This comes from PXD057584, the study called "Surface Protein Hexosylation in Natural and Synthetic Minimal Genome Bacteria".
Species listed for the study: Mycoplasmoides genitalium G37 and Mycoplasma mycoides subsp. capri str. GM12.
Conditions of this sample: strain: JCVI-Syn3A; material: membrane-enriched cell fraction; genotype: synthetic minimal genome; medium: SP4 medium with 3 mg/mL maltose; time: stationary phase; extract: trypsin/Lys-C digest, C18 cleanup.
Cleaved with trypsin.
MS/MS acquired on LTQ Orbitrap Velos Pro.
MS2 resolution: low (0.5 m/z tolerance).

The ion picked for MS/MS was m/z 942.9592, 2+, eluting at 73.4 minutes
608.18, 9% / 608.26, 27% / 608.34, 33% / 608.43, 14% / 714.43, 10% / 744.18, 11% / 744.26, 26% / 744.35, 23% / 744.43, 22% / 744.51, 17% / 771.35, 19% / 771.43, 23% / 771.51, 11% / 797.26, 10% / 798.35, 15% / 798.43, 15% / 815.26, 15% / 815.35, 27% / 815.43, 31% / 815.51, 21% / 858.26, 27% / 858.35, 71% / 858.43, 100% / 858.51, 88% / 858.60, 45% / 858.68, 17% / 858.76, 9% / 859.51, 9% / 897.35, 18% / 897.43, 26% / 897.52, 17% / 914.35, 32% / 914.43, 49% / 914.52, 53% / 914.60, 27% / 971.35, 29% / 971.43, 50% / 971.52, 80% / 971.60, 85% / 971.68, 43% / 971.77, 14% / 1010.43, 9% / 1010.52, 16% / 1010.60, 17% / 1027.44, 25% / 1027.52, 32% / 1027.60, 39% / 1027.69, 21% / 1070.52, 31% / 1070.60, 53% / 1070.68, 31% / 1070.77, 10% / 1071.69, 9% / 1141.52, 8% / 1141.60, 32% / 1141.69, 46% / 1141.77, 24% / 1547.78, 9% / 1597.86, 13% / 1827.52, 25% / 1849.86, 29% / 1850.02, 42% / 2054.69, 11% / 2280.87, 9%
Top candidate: [Carbamidomethyl]-TEDNNLAVISYGNVYR
Chance of being right: 0.35
Could also be: TE[Carbamidomethyl]DNNLAVISYGNVYR (0.25); TED[Carbamidomethyl]NNLAVISYGNVYR (0.05)
Too few site-determining ions to place the modification firmly.
Neutral mass: 1883.904 Da
Assignments, assuming the first: 608.34 -> y5; 771.43 -> y6; 858.43 -> y7; 971.60 -> y8; 1070.60 -> y9; 1141.69 -> y10; 1597.86 -> y14; 744.26 -> b6; 815.43 -> b7; 914.52 -> b8; 1027.60 -> b9; 1547.78 -> b14; 797.26 -> b7-H2O; 798.35 -> b7-NH3; 897.43 -> b8-NH3; 1010.60 -> b9-NH3